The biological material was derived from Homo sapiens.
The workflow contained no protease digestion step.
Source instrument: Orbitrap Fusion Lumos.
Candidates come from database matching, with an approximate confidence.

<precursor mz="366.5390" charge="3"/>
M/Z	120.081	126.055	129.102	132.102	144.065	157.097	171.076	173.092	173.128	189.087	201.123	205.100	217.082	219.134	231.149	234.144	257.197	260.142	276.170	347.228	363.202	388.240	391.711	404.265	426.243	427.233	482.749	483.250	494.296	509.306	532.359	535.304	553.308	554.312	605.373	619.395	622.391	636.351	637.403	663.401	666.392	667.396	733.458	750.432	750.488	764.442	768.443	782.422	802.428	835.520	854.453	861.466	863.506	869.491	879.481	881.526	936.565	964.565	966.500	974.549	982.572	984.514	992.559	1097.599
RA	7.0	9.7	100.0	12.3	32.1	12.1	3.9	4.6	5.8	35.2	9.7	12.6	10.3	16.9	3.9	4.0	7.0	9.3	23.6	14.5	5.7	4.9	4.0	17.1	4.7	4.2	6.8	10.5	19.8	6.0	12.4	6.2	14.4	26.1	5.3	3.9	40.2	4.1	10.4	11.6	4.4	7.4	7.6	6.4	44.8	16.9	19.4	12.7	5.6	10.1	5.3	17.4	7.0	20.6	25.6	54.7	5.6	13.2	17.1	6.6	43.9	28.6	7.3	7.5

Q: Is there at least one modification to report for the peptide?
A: No, none.

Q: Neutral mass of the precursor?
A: M = (m/z − 1.00728) × 3 = 1096.595 Da.

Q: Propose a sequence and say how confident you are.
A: DTMKKFKSL
Probability correct: 99%

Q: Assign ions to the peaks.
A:
F immonium 120.081
y1 132.102
a2 189.087
y2-H2O 201.123
b2 217.082
y2 219.134
int(KK) 257.197
int(MK) 260.142
int(KF) 276.170
y3 347.228
int(FKS) 363.202
int(MKK) 388.240
int(KKF) 404.265
y4 494.296
int(KKFK) 532.359
int(MKKF) 535.304
y5 622.391
y6-NH3 733.458
y6 750.488
b7-H2O 861.466
b7 879.481
y7 881.526
y8-H2O 964.565
b8 966.500
y8 982.572
parent 1097.599

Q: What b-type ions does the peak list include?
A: b2, b7 and b8.

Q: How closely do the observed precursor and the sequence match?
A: m/z (calc) = 366.5390; error = +0.1 ppm.

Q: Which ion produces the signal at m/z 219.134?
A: The peak at m/z 219.134 is assigned to y2, which represents the last 2 residues (SL), charge 1+.

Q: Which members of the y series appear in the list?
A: y1, y2, y3, y4, y5, y6, y7 and y8.